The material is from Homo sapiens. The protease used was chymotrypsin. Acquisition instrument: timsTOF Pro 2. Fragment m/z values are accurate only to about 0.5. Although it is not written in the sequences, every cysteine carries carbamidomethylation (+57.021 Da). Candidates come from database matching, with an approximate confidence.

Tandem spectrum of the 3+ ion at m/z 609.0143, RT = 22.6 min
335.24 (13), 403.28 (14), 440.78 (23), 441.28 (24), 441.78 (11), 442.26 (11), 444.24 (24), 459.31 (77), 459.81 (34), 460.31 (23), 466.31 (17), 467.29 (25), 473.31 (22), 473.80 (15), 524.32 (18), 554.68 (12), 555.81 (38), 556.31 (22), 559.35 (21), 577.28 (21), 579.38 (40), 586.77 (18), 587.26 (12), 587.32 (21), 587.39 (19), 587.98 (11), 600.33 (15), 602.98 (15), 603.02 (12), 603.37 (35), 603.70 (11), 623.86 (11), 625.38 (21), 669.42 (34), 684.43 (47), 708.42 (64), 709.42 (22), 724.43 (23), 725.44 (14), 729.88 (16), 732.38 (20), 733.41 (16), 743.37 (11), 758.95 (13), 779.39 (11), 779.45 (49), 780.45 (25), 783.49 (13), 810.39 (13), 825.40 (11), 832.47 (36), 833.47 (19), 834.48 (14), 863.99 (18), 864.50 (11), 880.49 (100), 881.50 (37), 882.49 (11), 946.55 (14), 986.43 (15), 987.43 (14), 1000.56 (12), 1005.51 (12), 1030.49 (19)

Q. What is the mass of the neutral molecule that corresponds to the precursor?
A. Applying (m/z − 1.00728) × 3 yields 1824.021 Da.

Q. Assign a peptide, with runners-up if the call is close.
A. VGKRLDYITAEIKRY
Confidence: 99%

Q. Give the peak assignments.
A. y7 at 880.49, y5 at 708.42, y6 at 779.45, y4 at 579.38, y7 13C at 881.50, b7 at 832.47, parent-H2O+++ at 603.37, b6 at 669.42, y6 13C at 780.45, b4 at 441.28, y7++ at 440.78, b8++ at 473.31, y5 13C at 709.42, b10++ at 559.35, b7 13C at 833.47, y3 at 466.31, b6++ at 335.24, b11++ at 623.86